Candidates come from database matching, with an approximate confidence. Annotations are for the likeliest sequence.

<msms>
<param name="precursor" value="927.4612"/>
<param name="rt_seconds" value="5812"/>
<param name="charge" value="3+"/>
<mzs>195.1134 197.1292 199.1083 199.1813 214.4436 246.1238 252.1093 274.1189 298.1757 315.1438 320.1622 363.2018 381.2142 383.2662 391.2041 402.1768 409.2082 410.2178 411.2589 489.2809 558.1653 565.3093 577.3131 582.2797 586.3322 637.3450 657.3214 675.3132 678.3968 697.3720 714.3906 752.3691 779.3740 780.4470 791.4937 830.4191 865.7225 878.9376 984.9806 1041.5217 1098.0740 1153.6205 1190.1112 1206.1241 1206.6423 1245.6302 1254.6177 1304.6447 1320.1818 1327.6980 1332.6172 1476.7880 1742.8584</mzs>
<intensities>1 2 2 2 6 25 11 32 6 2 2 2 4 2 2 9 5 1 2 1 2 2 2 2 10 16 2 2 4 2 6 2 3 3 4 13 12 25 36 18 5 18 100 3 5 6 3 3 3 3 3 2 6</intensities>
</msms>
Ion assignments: y4 637.35, y5 +D 752.37, y14++ 878.94, y16++ +PD 984.98, y17++ +L 1041.52, y18++ +I 1098.07, y20++ +PS 1190.11, b2 +SW 274.12, b3 +Q 402.18, y21-NH3++ 1245.63, a2 246.12, int(PSI) 298.18, int(WQ) 315.14, int(PSIL) 411.26
Ranking:
- SWQPSILPDGSIFSRVEEDYLWR - 0.90
Modified residues: none
Formula: C128H186N32O38
Intensity explained: 64%
Cleavages seen: 8 of 22
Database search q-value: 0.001
Protein match: Zinc finger MYM-type protein 2 (Zmym2, Q9CU65)
Protein positions: 1180-1202
Measured neutral mass: 2779.362 Da

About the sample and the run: Source organism: Mus musculus. Recorded for this sample: material: nuclear extract; extract: GFP-trap immunoprecipitate. Proteolysis: trypsin. Note that the data were acquired on Q Exactive HF-X with HCD fragmentation.